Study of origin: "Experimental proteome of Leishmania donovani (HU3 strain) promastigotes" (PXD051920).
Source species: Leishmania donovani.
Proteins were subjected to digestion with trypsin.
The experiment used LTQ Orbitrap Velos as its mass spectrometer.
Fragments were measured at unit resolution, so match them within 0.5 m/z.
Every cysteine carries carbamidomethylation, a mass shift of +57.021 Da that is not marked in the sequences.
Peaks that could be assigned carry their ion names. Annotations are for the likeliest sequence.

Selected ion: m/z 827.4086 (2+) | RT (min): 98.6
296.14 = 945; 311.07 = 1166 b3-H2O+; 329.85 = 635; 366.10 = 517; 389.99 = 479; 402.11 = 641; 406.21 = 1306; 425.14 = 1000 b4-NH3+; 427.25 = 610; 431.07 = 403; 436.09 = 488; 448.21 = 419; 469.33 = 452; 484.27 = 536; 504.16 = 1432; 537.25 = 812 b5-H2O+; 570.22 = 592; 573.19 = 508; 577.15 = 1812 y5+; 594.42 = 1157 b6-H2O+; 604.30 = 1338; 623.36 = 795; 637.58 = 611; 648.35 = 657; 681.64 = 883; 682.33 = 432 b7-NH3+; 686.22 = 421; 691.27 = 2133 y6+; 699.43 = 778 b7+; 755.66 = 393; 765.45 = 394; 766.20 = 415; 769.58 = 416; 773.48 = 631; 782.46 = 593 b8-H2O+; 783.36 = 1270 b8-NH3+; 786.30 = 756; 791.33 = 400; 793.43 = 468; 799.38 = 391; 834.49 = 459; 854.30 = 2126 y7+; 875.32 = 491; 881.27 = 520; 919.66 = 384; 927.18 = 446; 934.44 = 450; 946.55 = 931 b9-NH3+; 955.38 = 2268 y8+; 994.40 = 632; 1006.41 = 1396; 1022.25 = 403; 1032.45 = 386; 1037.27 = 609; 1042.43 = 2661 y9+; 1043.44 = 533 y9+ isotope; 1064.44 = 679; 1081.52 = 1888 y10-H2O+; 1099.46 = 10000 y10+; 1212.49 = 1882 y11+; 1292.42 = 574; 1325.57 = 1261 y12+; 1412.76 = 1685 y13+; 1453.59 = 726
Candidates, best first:
1) LQSLLGSTYNNCGAR, high
Calculated monoisotopic mass: 1652.7941 Da; Matched intensity: 57%; Cleavages seen: 9 of 14; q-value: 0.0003; Precursor neutral mass: 1652.803 Da